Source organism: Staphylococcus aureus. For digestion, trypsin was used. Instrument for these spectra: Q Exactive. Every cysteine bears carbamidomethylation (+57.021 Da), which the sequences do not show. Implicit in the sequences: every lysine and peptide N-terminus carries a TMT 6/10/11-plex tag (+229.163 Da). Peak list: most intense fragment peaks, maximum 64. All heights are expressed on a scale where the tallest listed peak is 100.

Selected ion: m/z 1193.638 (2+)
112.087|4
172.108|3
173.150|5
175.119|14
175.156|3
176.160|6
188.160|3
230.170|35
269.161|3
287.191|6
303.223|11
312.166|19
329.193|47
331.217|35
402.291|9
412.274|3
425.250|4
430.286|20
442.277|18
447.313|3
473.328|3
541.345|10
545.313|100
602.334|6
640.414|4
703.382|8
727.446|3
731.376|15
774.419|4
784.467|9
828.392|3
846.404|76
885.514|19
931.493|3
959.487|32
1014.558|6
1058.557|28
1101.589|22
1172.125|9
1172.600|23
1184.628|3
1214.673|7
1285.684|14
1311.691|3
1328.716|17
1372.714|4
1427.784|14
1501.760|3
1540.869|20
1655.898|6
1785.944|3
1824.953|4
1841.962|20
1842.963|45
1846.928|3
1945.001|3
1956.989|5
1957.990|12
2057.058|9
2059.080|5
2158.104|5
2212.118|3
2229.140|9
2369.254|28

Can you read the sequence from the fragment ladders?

Precursor at m/z 1193.638 and 2+, hence neutral mass 2385.261 Da.

Reading the y ions from the C-terminus, with water plus a proton (19.018) as the start:
y1 175.119: +156.101 = R
y3 329.193: +154.074 = a gap, perhaps G + P
y4 442.277: +113.084 = L/I
y5 541.345: +99.068 = V
y6 640.414: +99.069 = V
y7 727.446: +87.032 = S
y8 784.467: +57.021 = G
y9 885.514: +101.047 = T
y10 1014.558: +129.044 = E
y11 1101.589: +87.031 = S
y12 1214.673: +113.084 = L/I
y13 1328.716: +114.043 = N
y14 1427.784: +99.068 = V
y15 1540.869: +113.085 = L/I
y16 1655.898: +115.029 = D
y? 1841.962: +186.064 = a gap, perhaps W, or A + D, or E + G
y? 1956.989: +115.027 = D
MH+ minus the last y ion: 429.28 = a gap, perhaps L/I + S, or T + V, after taking off the terminal +229.16

b series read N-terminus first; origin at a proton (1.007):
b1 331.217: +330.210 = T with the terminal +229.16
b2 430.286: +99.069 = V
b3 545.313: +115.027 = D
b4 602.334: +57.021 = G
b5 731.376: +129.042 = E
b6 846.404: +115.028 = D
b7 959.487: +113.083 = L/I
b8 1058.557: +99.070 = V
b9 1172.600: +114.043 = N
b10 1285.684: +113.084 = L/I
b11 1372.714: +87.030 = S
b12 1501.760: +129.046 = E
b? 1945.001: +443.241 = an unread stretch

From these steps alone: TVDGEDLVNLSETGSVVL[gap 154.074]R. Mass does not tell L from I, so L stands for either.

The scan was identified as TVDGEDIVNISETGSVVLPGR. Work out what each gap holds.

PG weighs 154.074, for the gap of 154.074.
The whole peptide comes to 2385.259 Da, against 2385.261 measured.

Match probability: 99%
Annotated peaks: immonium R-NH3 = 112.087, y1 = 175.119, tag ion = 230.170, a1 = 303.223, y3-NH3 = 312.166, y3 = 329.193, b1 = 331.217, a2 = 402.291, b2-H2O = 412.274, y4-NH3 = 425.250, b2 = 430.286, y4 = 442.277, y5 = 541.345, b3 = 545.313, b4 = 602.334, y6 = 640.414, a5 = 703.382, y7 = 727.446, b5 = 731.376, y8 = 784.467, b6-H2O = 828.392, b6 = 846.404, y9 = 885.514, a7 = 931.493, b7 = 959.487, y10 = 1014.558, b8 = 1058.557, y11 = 1101.589, b9 = 1172.600, precursor-H2O^2 = 1184.628, y12 = 1214.673, b10 = 1285.684, y13-NH3 = 1311.691, y13 = 1328.716, b11 = 1372.714, y14 = 1427.784, b12 = 1501.760, y15 = 1540.869, y16 = 1655.898, y18 = 1841.962, y18 isotope = 1842.963, b17 = 1945.001, y19 = 1956.989